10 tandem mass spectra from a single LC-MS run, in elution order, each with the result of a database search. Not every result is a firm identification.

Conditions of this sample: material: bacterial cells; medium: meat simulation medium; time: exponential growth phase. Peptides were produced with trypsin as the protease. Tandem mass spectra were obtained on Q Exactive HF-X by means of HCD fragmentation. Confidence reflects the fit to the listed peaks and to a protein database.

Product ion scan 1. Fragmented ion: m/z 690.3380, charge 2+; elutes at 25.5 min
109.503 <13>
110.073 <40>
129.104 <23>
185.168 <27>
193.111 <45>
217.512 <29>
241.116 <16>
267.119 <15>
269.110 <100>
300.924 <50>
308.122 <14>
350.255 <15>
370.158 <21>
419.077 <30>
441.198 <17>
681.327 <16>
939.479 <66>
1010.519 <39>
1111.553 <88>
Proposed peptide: HMTAPAPNGEGAAR (toss-up, 60%) or other (toss-up, 40%)
What each peak is: {"y10": 939.479, "y11": 1010.519, "y12": 1111.553, "b2": 269.110, "b3": 370.158, "b4": 441.198, "a2": 241.116, "parent-H2O^2": 681.327, "H immonium": 110.073}

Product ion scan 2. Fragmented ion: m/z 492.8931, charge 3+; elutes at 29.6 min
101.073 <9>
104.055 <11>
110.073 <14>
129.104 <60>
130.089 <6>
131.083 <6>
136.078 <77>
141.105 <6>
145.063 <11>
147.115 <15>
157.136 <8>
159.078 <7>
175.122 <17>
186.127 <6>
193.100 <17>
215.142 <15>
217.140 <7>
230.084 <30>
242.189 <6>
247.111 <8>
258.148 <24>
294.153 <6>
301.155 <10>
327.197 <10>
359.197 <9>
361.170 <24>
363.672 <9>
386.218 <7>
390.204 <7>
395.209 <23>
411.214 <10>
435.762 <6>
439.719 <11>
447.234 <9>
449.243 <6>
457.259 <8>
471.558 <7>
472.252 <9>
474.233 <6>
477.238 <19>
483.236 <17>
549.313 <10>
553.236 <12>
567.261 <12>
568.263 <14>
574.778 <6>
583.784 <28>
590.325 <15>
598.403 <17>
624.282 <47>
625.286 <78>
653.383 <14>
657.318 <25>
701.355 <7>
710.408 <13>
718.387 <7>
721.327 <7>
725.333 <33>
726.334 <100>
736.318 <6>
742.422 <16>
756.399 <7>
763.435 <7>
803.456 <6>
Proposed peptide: YM[+15.9949]GTDHVENID[-18.0106]GK (likely, 65%) or YM[+15.9949]GTDHVE[-18.0106]NIDGK (long shot, 5%) or other (long shot, 30%)
These differ only in where the modification sits.
What each peak is (best match): {"y1": 147.115, "y3": 301.155, "y7": 756.399, "y8^2": 447.234, "y11^2": 583.784, "y1-H2O": 129.104, "y1-NH3": 130.089, "y2-H2O": 186.127, "y11-H2O^2": 574.778, "b2-CH4SO": 247.111, "parent-CH4SO^3": 471.558, "M immonium": 104.055, "H immonium": 110.073, "Y immonium": 136.078}

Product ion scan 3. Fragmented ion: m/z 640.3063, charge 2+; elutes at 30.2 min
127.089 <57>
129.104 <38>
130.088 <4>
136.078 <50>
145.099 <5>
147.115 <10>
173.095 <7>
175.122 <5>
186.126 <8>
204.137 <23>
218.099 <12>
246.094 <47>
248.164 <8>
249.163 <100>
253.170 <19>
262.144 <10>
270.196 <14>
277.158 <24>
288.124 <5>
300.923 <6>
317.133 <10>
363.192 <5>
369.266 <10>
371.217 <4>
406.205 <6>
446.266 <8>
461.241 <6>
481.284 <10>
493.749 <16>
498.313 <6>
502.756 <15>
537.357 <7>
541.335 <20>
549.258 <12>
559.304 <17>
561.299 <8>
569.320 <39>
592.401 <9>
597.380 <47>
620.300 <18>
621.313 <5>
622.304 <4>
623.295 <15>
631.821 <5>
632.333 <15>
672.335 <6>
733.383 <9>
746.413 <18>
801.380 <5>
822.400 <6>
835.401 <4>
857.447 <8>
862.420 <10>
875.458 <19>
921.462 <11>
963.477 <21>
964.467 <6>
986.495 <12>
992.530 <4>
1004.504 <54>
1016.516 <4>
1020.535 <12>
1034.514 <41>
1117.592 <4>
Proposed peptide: [+43.0058]-AMATELAGEDTK (likely, 75%) or other (long shot, 25%)
What each peak is: {"y1": 147.115, "y2": 248.164, "y3": 363.192, "y5": 549.258, "y6": 620.300, "y7": 733.383, "y8": 862.420, "y9": 963.477, "y10": 1034.514, "b2": 246.094, "b3": 317.133, "y1-H2O": 129.104, "y1-NH3": 130.088, "a2": 218.099}

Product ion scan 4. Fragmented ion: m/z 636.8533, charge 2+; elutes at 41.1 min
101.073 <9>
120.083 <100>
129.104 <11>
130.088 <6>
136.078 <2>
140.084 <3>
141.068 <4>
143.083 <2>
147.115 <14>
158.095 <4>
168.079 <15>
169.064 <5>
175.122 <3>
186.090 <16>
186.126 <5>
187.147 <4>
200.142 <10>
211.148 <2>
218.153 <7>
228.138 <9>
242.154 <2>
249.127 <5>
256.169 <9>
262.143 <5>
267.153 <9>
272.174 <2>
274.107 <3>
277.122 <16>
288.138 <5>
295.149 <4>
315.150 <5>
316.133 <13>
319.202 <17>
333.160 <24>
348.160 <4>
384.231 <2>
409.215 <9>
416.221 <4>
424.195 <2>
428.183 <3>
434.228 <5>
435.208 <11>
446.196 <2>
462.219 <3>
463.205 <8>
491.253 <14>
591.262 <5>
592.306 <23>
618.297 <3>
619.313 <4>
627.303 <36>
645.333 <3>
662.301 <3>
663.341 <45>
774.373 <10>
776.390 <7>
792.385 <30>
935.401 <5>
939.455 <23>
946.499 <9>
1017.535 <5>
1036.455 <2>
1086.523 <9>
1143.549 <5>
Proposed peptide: AALAGLTE[+57.0215]DQVK (long shot, 20%) or AALAGLTED[+57.0215]QVK (long shot, 20%) or other (toss-up, 60%)
These differ only in where the modification sits.
What each peak is (best match): {"y1": 147.115, "y6": 776.390, "y8": 946.499, "y9": 1017.535, "b2": 143.083, "b3": 256.169, "b5": 384.231, "y1-H2O": 129.104, "y1-NH3": 130.088, "Q immonium": 101.073}

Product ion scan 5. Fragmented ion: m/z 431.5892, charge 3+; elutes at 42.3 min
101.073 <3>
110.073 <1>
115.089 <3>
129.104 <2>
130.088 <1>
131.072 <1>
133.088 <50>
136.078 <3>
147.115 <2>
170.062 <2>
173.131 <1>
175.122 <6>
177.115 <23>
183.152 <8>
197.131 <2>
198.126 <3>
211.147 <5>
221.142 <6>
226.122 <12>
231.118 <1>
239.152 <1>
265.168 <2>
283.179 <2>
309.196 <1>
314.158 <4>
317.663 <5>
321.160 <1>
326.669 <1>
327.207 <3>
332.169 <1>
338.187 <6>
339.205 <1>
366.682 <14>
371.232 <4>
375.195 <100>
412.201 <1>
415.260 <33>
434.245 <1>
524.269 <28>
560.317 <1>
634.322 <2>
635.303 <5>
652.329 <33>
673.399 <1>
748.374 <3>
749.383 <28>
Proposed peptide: no peptide assigned

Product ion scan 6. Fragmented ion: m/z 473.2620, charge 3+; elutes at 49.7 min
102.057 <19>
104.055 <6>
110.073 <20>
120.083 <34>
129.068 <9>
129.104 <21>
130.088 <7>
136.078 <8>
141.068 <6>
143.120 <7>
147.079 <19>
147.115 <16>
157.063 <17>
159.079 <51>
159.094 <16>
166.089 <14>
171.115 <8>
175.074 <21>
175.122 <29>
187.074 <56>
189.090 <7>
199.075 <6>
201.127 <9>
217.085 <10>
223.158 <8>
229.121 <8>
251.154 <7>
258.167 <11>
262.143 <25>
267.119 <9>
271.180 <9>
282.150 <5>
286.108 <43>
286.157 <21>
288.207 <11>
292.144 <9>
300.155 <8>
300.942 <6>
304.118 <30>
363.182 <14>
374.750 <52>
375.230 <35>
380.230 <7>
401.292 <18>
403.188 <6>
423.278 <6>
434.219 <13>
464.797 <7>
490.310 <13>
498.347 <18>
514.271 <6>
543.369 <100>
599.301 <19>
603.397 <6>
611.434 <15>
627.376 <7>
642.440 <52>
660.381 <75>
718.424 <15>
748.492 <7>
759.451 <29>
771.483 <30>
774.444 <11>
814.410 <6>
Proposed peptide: KITFLDTPGHAAF (likely, 75%) or other (long shot, 25%)
What each peak is: {"y1": 166.089, "y6": 599.301, "y6^2": 300.155, "b4": 490.310, "b5": 603.397, "b6": 718.424, "H immonium": 110.073, "F immonium": 120.083}

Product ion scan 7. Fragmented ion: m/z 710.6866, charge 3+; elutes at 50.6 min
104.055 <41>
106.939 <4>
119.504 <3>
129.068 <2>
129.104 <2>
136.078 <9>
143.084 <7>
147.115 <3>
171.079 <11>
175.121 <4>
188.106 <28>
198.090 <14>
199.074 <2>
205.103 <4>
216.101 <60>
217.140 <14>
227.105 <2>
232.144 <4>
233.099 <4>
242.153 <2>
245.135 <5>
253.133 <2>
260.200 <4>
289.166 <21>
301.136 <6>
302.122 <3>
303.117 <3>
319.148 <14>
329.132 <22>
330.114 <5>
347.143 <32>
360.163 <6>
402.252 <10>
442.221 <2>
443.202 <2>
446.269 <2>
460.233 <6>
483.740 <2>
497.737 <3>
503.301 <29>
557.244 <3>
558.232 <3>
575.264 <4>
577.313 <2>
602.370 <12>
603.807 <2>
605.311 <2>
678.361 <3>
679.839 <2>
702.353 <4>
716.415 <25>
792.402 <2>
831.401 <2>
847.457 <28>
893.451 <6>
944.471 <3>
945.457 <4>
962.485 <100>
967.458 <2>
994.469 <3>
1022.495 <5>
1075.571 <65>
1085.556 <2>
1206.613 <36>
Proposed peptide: TM[+15.9949]DKLPEYLETNTMADLK picked at isotope +1 (toss-up, 60%) or TMDKLP[+15.9949]EYLETNTMADLK picked at isotope +1 (long shot, 25%)
These differ only in where the modification sits.
What each peak is (best match): {"y1": 147.115, "y2": 260.200, "y4": 446.269, "y5": 577.313, "y6": 678.361, "y7": 792.402, "y8": 893.451, "y9": 1022.495, "b6": 702.353, "b7": 831.401, "b8": 994.469, "b8^2": 497.737, "y1-H2O": 129.104, "M immonium": 104.055, "Y immonium": 136.078}

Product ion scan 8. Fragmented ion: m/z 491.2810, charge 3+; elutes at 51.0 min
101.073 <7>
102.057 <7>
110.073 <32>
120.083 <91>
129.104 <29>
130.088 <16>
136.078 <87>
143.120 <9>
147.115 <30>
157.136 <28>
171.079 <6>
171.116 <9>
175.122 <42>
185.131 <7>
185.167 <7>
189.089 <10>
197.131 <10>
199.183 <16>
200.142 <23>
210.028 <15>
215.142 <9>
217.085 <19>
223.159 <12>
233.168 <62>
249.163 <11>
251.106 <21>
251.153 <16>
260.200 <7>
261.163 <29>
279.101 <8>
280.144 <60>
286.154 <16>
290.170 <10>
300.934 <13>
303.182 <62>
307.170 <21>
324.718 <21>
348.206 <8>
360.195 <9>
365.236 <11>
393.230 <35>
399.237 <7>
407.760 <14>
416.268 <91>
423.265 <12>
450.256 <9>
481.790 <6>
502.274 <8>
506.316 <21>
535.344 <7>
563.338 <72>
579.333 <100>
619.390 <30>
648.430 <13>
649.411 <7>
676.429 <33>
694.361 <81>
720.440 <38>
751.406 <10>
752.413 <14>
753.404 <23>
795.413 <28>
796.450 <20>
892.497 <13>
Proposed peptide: AAHILGLTDYLQR picked at isotope +1 (near certain, 99%)
What each peak is: {"y1": 175.122, "y2": 303.182, "y3": 416.268, "y4": 579.333, "y4^2": 290.170, "y5": 694.361, "y6": 795.413, "b3": 280.144, "b4": 393.230, "b5": 506.316, "b6": 563.338, "b7": 676.429, "b9": 892.497, "y2-NH3": 286.154, "y3-NH3": 399.237, "a4": 365.236, "a6": 535.344, "a7": 648.430, "internal LG-CO": 143.120, "internal LG": 171.116, "internal TD-CO": 189.089, "internal LT-H2O": 197.131, "internal LT": 215.142, "internal TD": 217.085, "internal HI-CO": 223.159, "internal DY-CO": 251.106, "internal HI": 251.153, "internal DY": 279.101, "Q immonium": 101.073, "H immonium": 110.073, "Y immonium": 136.078}

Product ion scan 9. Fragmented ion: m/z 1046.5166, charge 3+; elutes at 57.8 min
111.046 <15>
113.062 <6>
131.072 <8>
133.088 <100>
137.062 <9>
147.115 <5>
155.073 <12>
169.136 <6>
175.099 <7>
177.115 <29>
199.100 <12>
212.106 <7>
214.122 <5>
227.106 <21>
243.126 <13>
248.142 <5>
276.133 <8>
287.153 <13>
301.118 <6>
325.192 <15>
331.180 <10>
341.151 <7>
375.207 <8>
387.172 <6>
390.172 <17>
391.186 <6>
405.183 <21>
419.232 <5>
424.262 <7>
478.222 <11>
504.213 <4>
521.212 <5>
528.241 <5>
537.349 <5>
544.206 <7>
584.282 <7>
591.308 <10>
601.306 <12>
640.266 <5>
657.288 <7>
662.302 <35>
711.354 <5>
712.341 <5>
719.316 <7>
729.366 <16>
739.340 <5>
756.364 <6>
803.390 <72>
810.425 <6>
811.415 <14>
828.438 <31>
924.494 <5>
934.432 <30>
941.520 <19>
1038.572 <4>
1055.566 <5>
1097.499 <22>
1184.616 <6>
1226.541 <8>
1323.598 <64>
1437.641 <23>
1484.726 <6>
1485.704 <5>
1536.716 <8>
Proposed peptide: QFEPVQVLNENGEVVNP[+15.9949]EYMPDLSDEK picked at isotope +2 (very likely, 90%)
What each peak is: {"y1": 147.115, "y3": 391.186, "y4": 478.222, "y5": 591.308, "y7": 803.390, "y8": 934.432, "y9": 1097.499, "y10": 1226.541, "b3": 405.183, "b5": 601.306, "b6": 729.366, "b7": 828.438, "b8": 941.520, "b9": 1055.566, "b10": 1184.616, "b13": 1484.726, "y5-H2O^2": 287.153, "b3-H2O": 387.172, "b5-NH3": 584.282, "b6-H2O": 711.354, "b6-NH3": 712.341, "b7-H2O": 810.425, "b7-NH3": 811.415, "b8-NH3": 924.494, "a2": 248.142, "internal ENG": 301.118, "internal PVQ": 325.192, "internal PVQV": 424.262, "internal EYMP": 521.212, "internal PDLSD": 528.241, "internal PVQVL": 537.349}

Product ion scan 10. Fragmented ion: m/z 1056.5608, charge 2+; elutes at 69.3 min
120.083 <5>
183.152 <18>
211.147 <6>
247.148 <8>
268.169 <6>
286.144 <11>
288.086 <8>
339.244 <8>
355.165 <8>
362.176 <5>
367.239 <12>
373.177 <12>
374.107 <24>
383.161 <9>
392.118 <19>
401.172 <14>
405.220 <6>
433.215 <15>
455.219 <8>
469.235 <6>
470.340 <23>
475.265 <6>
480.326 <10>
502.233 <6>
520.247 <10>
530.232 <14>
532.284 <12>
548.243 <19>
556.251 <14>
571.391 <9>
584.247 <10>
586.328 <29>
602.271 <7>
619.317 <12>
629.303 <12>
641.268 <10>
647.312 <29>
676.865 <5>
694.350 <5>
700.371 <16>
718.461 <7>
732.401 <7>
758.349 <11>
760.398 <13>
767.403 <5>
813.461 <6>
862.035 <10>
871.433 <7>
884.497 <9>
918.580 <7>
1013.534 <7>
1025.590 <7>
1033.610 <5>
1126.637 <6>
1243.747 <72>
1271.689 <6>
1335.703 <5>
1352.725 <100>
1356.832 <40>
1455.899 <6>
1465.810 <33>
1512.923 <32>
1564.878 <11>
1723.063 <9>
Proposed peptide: DN[+0.9840]GLFVLPELEALNPDNLK (very likely, 95%)
What each peak is: {"y5": 586.328, "y6": 700.371, "y7": 813.461, "y8": 884.497, "y9": 1013.534, "y12": 1352.725, "y12^2": 676.865, "y13": 1465.810, "y14": 1564.878, "b3": 288.086, "b4": 401.172, "b5": 548.243, "b6": 647.312, "b7": 760.398, "y12-NH3": 1335.703, "b4-H2O": 383.161, "b5-H2O": 530.232, "b6-H2O": 629.303, "a4": 373.177, "a5": 520.247, "a6": 619.317, "a7": 732.401, "internal LP-CO": 183.152, "internal LP": 211.147, "internal FV": 247.148, "internal N[+0.9840]GL": 286.144, "internal N[+0.9840]GLF": 433.215, "internal PELE": 469.235, "F immonium": 120.083}